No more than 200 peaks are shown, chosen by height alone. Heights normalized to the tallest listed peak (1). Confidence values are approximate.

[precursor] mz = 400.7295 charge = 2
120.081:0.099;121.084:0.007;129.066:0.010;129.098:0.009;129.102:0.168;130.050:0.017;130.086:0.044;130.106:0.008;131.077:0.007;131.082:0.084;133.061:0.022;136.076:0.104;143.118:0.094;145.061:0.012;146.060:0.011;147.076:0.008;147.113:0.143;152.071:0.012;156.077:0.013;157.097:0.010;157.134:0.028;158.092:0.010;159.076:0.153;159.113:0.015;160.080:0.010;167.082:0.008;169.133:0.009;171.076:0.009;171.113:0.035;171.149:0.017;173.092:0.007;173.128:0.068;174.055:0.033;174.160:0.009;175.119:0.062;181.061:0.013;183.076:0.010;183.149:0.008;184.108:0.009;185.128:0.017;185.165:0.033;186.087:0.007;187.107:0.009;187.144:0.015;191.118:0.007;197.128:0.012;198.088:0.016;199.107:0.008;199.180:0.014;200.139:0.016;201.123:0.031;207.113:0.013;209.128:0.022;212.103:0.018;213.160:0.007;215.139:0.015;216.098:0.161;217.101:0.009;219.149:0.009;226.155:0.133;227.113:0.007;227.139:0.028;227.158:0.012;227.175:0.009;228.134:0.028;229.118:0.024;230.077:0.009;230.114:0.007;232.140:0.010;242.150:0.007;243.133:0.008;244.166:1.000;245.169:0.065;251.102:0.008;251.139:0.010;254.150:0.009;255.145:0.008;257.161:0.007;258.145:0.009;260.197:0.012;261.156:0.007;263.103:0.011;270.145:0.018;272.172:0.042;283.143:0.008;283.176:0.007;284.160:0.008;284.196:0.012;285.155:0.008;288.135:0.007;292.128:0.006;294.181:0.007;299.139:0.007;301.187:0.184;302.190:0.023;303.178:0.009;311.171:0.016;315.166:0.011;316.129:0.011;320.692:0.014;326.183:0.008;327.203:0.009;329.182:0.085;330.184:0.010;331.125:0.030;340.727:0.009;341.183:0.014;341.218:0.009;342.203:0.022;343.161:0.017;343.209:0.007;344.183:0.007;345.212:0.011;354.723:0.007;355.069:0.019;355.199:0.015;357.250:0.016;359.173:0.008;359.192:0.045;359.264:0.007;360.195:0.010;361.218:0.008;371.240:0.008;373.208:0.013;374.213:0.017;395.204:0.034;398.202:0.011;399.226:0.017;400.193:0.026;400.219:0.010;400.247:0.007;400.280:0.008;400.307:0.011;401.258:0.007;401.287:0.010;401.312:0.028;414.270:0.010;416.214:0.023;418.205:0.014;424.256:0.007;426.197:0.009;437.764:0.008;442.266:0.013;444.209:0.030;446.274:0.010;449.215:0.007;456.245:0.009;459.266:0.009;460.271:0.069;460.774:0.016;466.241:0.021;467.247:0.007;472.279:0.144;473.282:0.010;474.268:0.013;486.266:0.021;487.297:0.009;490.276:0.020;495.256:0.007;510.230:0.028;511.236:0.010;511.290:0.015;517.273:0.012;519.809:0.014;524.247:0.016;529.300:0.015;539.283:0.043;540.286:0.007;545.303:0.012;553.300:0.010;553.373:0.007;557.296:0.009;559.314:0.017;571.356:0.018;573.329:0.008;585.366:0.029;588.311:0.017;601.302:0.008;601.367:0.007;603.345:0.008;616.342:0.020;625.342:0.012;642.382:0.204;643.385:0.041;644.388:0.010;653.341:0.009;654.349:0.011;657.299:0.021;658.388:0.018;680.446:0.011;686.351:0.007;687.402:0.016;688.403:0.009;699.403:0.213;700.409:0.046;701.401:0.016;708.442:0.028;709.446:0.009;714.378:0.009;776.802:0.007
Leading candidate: TGGIIDPK [very high]
PTMs: none | Calculated mass: 799.4440 Da | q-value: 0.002 | Neutral mass: 799.444 Da | Specificity: one end was not made by the enzyme | Residues the ladder does not order: none
Interpreted peaks:
y1: 147.113
y2: 244.166
y3: 359.192
y4: 472.279
y5: 585.366
y6: 642.382
y7: 699.403
b2: 159.076
b3: 216.098
b4: 329.182
b5: 442.266
b6: 557.296
b7: 654.349
y1-H2O: 129.102
y1-NH3: 130.086
y2-H2O: 226.155
y2-NH3: 227.139
y3-H2O: 341.183
b3-H2O: 198.088
b4-H2O: 311.171
b5-H2O: 424.256
b6-H2O: 539.283
a2: 131.082
a4: 301.187
a5: 414.270
a6: 529.300
int GI-CO: 143.118
int GI: 171.113
int II-CO: 199.180
int ID-CO: 201.123
int II: 227.175
int GGI: 228.134
int ID: 229.118
int GII: 284.196
int GGII: 341.218
int IID: 342.203
int GIID: 399.226
y1-H2O 13C: 130.106
b2 13C: 160.080
b3 13C: 217.101
y2-H2O 13C: 227.158
y2 13C: 245.169
a4 13C: 302.190
b4 13C: 330.184
int IID 13C: 343.209
y3 13C: 360.195
y4 13C: 473.282
b6-H2O 13C: 540.286
y6 13C: 643.385
y6 13C2: 644.388
y7 13C: 700.409

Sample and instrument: The proteins had been digested by trypsin. Recorded on Q Exactive.